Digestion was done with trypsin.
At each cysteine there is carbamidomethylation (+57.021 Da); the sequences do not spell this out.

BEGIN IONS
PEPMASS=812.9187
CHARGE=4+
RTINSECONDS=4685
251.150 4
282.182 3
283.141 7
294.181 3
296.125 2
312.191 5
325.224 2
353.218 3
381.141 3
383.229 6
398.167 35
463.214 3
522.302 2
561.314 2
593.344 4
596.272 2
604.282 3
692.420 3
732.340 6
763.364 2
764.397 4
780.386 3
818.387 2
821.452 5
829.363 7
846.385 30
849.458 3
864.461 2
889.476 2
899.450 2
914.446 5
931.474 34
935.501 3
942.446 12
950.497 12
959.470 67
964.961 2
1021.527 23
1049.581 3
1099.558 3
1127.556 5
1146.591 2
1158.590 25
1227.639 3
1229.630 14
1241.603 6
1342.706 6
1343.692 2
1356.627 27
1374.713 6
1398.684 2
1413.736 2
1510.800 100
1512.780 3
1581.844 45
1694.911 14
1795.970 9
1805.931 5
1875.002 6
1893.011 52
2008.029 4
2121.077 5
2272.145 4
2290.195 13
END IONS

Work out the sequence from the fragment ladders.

At charge 4+, a precursor m/z of 812.9187 gives a neutral mass of 3247.646 Da.

In the y series, reading runs from the C-terminus and begins at water plus a proton (19.018):
y? 522.302: +503.284 = an unassigned stretch
y? 593.344: +71.042 = A
y? 692.420: +99.076 = V
y? 821.452: +129.032 = E
y? 950.497: +129.045 = E
y? 1021.527: +71.030 = A
y? 1158.590: +137.063 = H
y? 1229.630: +71.040 = A
y? 1342.706: +113.076 = L/I
y? 1413.736: +71.030 = A
y? 1510.800: +97.064 = P
y? 1581.844: +71.044 = A
y? 1694.911: +113.067 = L/I
y? 1795.970: +101.059 = T
y? 1893.011: +97.041 = P
y? 2008.029: +115.018 = D
Last y ion to whole peptide (MH+): 1240.62 = an unassigned stretch

b ladder from the N-terminus, baseline proton = 1.007:
b? 604.282: +603.275 = an unassigned stretch
b? 732.340: +128.058 = Q
b? 846.385: +114.045 = N
b? 959.470: +113.085 = L/I
b? 1127.556: +168.086 = a gap, perhaps A + P
b? 1241.603: +114.047 = N
b? 1356.627: +115.024 = D

Result: [603.275 Da]QNL[168.086 Da]NDPTLAPALAHAEEVA[503.284 Da], incomplete where a mass is shown. L = Leu or Ile.

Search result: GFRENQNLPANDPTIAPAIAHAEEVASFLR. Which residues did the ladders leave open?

GFREN accounts for the 603.275 gap (calc. 603.277).
PA accounts for the 168.086 gap (calc. 168.090).
SFLR accounts for the 503.284 gap (calc. 503.286).
The whole peptide comes to 3247.637 Da, against 3247.646 measured.

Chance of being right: 0.99
Fragment matches: internal-LPA (282.182); internal-PAN (283.141); internal-PTI-H2O (294.181); internal-PTI (312.191); internal-IAPA (353.218); internal-PTIA (383.229); internal-PAND (398.167); y4 (522.302); internal-PAIAHA (561.314); y5 (593.344); internal-PANDPT (596.272); b5 (604.282); y6 (692.420); b6 (732.340); a7 (818.387); y7 (821.452); b7-NH3 (829.363); b7 (846.385); y17-H2O^2+ (889.476); a8 (931.474); b8-NH3 (942.446); y8 (950.497); b8 (959.470); y9 (1021.527); a10 (1099.558); b10 (1127.556); y10 (1158.590); y11 (1229.630); b11 (1241.603); y12 (1342.706); b12 (1356.627); b27-H2O^2+ (1398.684); y13 (1413.736); y14 (1510.800); y15 (1581.844); y16 (1694.911); y17 (1795.970); y18-H2O (1875.002); y18 (1893.011); y19 (2008.029); y22-H2O (2272.145); y22 (2290.195)